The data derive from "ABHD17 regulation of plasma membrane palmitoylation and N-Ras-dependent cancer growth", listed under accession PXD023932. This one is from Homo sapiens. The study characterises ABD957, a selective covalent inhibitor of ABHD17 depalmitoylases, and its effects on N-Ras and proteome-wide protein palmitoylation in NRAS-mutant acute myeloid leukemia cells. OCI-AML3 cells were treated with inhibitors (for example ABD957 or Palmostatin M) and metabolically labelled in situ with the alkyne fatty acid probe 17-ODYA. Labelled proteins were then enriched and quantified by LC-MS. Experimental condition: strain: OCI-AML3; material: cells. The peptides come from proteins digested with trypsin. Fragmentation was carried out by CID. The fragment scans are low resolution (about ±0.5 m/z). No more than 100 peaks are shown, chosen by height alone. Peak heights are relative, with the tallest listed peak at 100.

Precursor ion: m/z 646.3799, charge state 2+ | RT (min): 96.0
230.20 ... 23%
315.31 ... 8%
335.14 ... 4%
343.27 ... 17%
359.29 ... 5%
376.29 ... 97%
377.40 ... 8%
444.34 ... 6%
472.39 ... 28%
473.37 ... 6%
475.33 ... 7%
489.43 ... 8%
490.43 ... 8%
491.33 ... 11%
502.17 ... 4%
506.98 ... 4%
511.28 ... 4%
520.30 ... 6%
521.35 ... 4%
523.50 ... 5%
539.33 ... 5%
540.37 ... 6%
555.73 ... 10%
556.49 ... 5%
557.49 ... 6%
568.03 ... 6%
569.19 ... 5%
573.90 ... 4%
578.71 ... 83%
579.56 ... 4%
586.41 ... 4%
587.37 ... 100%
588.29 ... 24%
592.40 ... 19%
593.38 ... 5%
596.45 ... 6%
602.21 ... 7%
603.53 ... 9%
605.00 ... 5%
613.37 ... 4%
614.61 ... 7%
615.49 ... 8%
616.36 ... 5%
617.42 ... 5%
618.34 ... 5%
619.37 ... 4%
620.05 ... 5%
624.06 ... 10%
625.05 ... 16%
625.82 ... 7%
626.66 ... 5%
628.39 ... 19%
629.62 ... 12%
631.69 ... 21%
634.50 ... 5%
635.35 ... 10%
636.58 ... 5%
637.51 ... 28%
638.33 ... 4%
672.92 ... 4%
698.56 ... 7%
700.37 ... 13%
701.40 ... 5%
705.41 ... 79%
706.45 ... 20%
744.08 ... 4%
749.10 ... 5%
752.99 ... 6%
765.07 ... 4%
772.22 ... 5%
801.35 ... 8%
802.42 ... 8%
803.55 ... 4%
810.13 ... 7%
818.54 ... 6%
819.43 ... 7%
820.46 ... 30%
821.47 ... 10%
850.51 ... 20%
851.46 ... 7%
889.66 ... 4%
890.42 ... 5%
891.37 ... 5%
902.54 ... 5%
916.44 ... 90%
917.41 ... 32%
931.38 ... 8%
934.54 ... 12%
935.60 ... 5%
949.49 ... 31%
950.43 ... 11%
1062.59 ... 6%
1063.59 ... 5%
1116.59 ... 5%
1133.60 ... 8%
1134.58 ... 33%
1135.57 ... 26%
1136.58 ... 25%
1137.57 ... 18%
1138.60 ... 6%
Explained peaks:
- 376.29: y1
- 491.33: y2
- 592.40: y3
- 705.41: y4
- 820.46: y5
- 949.49: y6
- 343.27: b1
- 472.39: b2
- 587.37: b3
- 700.37: b4
- 916.44: b6
- 359.29: y1-NH3
- 802.42: y5-H2O
- 315.31: a1
- 444.34: a2
- 637.51: precursor-H2O++
- 377.40: y1 M+1
- 588.29: b3 M+1
- 593.38: y3 M+1
- 701.40: b4 M+1
- 706.45: y4 M+1
- 803.55: y5-H2O M+1
- 821.47: y5 M+1
- 917.41: b6 M+1
- 950.43: y6 M+1
Likeliest peptide: (tmt)-IEDITDK(tmt)
Probability correct: 99%
PTMs: a TMT 6/10/11-plex tag on the N-terminus and a TMT 6/10/11-plex tag on K7; Chemical formula: C51[13C]8H100N10[15N]2O19; Theoretical neutral mass: 1290.7437 Da; Share of listed intensity explained: 51%; Cleavages seen: 6 of 6; Protein: Dehydrogenase/reductase SDR family member 9 (DHRS9, Q9BPW9); Position in protein: 24-30; Order not fixed by the main ion series: none